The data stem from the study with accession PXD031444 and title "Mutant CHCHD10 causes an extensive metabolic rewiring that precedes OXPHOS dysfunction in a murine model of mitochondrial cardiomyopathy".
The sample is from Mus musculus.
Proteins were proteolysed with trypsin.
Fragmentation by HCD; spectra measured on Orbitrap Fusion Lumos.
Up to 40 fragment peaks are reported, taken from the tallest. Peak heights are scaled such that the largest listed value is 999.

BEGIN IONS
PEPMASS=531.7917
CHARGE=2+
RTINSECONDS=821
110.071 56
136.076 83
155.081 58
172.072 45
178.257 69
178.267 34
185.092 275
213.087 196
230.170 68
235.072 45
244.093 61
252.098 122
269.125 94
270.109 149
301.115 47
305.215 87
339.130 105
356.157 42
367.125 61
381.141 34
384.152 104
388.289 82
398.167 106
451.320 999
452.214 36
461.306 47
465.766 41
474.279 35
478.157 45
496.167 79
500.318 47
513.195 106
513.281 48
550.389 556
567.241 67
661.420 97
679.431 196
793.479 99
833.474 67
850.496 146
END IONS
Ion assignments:
451.320 → y1
550.389 → y2
679.431 → y3
793.479 → y4
850.496 → y5
474.279 → y6 2+
213.087 → b2
270.109 → b3
384.152 → b4
513.195 → b5
661.420 → y3-H2O
833.474 → y5-NH3
465.766 → y6-NH3 2+
252.098 → b3-H2O
367.125 → b4-NH3
496.167 → b5-NH3
185.092 → a2
356.157 → a4
155.081 → internal-PG
172.072 → internal-GN
244.093 → internal-NE
269.125 → internal-PGN
301.115 → internal-GNE
398.167 → internal-PGNE
305.215 → intact tag
Sequence: DPGNEVK(tmtpro)
Estimated probability: 0.99
Modifications: a TMTpro tag on K7 | Share of listed intensity explained: 82% | Bond coverage: 6 of 6 | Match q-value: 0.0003 | Protein match: Enoyl-CoA delta isomerase 2 (Eci2, Q9WUR2) | Protein's organism: Mus musculus | Precursor neutral mass: 1061.569 Da